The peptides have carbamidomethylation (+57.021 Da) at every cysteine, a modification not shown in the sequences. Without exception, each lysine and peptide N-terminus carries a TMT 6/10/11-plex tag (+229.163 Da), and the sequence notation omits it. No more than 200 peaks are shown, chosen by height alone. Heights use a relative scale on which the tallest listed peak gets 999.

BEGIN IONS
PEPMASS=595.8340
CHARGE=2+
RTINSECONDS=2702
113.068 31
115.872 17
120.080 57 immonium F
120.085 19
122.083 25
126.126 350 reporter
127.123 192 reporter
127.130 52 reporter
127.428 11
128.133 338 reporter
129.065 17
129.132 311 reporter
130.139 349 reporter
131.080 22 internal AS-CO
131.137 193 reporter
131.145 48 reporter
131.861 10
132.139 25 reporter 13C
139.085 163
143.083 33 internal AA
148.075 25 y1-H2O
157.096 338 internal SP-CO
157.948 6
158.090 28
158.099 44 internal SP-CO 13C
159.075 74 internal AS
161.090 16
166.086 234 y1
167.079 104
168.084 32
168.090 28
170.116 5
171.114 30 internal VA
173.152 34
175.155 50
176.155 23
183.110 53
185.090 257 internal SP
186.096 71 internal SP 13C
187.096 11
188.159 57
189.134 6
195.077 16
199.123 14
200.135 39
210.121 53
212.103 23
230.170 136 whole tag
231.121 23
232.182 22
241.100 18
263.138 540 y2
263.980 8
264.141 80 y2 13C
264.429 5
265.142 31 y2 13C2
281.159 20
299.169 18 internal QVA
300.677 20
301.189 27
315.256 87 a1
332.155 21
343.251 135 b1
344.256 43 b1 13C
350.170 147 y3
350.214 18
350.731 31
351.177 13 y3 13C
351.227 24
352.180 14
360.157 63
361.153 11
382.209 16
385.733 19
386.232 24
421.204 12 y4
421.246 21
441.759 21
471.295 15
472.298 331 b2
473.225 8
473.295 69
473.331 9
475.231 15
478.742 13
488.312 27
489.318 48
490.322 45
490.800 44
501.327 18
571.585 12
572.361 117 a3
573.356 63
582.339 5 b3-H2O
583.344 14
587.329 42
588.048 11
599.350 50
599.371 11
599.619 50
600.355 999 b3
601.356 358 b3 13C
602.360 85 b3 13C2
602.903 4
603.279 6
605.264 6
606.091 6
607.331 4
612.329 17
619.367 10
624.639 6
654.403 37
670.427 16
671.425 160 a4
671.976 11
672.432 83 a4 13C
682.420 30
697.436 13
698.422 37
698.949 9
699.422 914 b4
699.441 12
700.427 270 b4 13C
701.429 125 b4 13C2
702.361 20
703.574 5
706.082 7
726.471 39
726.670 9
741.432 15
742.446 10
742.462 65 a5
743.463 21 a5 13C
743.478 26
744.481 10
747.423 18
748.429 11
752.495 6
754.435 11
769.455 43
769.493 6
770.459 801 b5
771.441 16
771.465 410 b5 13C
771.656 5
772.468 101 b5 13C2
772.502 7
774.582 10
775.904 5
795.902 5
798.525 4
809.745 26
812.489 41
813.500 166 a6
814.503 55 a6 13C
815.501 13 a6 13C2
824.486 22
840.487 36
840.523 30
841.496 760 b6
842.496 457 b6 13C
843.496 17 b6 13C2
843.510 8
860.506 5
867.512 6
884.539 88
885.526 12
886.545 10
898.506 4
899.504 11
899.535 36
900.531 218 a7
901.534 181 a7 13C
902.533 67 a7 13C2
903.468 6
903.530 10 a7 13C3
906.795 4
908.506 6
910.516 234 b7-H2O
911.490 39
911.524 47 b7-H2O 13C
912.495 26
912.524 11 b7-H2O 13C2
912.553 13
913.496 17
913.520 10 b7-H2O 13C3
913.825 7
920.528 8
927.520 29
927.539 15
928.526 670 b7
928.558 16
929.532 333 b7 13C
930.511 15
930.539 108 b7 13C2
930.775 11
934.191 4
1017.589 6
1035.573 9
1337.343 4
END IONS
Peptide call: LEQVAASPF (confidence 99%)
Mods: only the fixed ones
Molecular formula: C52[13C]4H88N11[15N]O16
Calculated monoisotopic mass: 1189.6546 Da
Precursor mass error: -0.9 ppm
Intensity explained: 81%
Cleavages seen: 8 of 8
Source protein: WHEP-TRS domain-containing protein (HaLaN_23867, A0A699ZV93)
Measured neutral mass: 1189.653 Da
Specificity: one end was not made by the enzyme
Order not fixed by the main ion series: none

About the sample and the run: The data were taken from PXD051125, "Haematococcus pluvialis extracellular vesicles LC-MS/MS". Sample conditions: organism: Haematococcus pluvialis; material: extracellular vesicles from culture medium; treatment: high light (350 µmol/m2/s) and sodium acetate (45 mM) stress; extract: exosome protein extraction kit, tryptic peptides; method: TMT labelling, HPLC fractionation, LC-MS/MS. Digestion of the proteins employed trypsin.